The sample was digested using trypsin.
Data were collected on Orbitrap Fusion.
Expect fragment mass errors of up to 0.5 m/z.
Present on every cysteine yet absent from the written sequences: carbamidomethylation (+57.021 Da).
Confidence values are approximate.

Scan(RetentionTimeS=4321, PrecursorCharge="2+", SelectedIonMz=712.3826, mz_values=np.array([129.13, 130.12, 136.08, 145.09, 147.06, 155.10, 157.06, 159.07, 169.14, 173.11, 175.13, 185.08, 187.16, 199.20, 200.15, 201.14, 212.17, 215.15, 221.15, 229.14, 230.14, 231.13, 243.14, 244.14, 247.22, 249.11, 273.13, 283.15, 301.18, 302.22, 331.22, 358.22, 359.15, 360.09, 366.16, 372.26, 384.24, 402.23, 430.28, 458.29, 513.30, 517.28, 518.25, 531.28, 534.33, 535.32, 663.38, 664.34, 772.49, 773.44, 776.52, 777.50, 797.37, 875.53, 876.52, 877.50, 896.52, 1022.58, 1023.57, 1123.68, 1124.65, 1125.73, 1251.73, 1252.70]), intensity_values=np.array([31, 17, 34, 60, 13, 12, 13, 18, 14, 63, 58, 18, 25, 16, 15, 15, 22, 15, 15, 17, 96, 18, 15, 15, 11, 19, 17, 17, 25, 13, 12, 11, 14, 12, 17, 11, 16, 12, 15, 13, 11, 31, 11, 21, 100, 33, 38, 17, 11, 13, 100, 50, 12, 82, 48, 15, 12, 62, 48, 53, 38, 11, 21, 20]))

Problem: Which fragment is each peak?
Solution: 776.52: y6+; 534.33: y4+; 230.14: b3+; 875.53: y7+; 173.11: b2+; 1022.58: y8+; 145.09: a2+; 175.13: y1+; 1123.68: y9+; 777.50: y6+ isotope; 1023.57: y8+ isotope; 876.52: y7+ isotope; 663.38: y5+; 1124.65: y9+ isotope; 136.08: Y immonium; 535.32: y4+ isotope; 517.28: y4-NH3+; 301.18: b4+; 212.17: b3-H2O+; 1251.73: y11+; 531.28: b6-H2O+; 1252.70: y11+ isotope; 273.13: a4+; 664.34: y5+ isotope; 283.15: b4-H2O+; 384.24: b5-H2O+; 157.06: y1-H2O+; 155.10: b2-H2O+; 402.23: b5+; 518.25: y4-NH3+ isotope

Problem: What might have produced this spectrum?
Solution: TAGATFVIEPYVR
Reliability: high

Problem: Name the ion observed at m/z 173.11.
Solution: Assignment for m/z 173.11: b2+, i.e. the first 2 residues (TA), charge 1+.

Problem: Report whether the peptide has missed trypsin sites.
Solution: Missed sites: 0.

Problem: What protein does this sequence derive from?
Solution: Glyoxalase/bleomycin resistance protein/dioxygenase (MSMEI_2868, I7G0X9), residues 96 to 108.